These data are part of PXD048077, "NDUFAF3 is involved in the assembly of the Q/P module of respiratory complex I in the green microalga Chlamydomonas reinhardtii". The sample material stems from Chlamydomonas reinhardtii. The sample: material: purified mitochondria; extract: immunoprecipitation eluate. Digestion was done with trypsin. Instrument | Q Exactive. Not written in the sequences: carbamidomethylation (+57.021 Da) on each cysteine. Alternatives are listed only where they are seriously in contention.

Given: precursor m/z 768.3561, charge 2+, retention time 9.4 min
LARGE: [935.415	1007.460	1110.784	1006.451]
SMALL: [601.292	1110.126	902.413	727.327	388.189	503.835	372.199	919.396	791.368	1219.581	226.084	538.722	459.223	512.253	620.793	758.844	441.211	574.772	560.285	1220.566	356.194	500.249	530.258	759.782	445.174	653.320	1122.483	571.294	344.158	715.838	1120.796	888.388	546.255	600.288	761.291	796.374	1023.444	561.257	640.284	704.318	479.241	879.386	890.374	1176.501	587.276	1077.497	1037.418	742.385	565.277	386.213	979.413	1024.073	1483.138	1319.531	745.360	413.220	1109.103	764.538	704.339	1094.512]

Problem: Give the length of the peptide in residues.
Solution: 19 residues.

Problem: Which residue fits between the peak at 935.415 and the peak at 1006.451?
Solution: The spacing of 71.036 matches alanine (A), whose residue mass is 71.037.

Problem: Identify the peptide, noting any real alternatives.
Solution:
1) SSAAAAAAGSSSGSSGPGR (0.99)

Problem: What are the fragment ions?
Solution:
  386.213 y4
  388.189 b5
  441.211 b6-H2O
  459.223 b6
  512.253 b7-H2O
  530.258 b7
  560.285 y6
  574.772 y14++
  601.292 b8
  704.339 y8
  715.838 y18-H2O++
  727.327 b10-H2O
  745.360 b10
  791.368 y9
  919.396 b12
  935.415 y11
  1006.451 y12
  1007.460 y12 isotope
  1077.497 y13
  1219.581 y15

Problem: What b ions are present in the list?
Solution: b5, b6, b7, b8, b10 and b12.

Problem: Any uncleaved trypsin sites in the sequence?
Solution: Missed sites: 0.